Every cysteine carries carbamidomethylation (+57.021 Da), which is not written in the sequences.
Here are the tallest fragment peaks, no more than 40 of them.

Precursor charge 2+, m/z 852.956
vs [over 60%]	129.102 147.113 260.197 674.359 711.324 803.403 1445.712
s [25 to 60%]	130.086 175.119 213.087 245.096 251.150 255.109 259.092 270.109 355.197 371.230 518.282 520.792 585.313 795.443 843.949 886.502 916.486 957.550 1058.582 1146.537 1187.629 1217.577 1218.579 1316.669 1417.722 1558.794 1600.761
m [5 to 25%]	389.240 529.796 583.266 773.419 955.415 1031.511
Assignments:
* 147.113 = y1 +K
* 260.197 = y2 +L
* 389.240 = y3 +E
* 518.282 = y4 +E
* 795.443 = y14^2
* 773.419 = b7
* 886.502 = b8 +L
* 1058.582 = b10 +AT
* 529.796 = b10^2
* 1187.629 = b11 +E
* 1316.669 = b12 +E
* 1445.712 = b13 +E
* 1558.794 = b14 +L
* 129.102 = y1-H2O
* 130.086 = y1-NH3
* 371.230 = y3-H2O
* 255.109 = b2-NH3
* 520.792 = b10-H2O^2
* 585.313 = b11-H2O^2
* 1417.722 = a13
* 843.949 = parent-H2O^2
* 259.092 = int(EE)
Candidates, best first: {"DRIITSSLATEEELK": "confident, 99%"}
Molecular formula: C72H125N19O28
Calculated monoisotopic mass: 1703.8941 Da
Bonds covered: 8 of 14
Protein: Probable pyruvate dehydrogenase E1 component subunit alpha, mitochondrial (pdha-1, P52899)
Residues the ladder does not order: R2-S7, A9-T10

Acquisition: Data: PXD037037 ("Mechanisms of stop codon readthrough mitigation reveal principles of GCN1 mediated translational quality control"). Organisms in this study: Caenorhabditis elegans and Homo sapiens. The enzyme used for digestion was trypsin. The peptide ions were fragmented by HCD; the mass spectrometer was Q Exactive HF.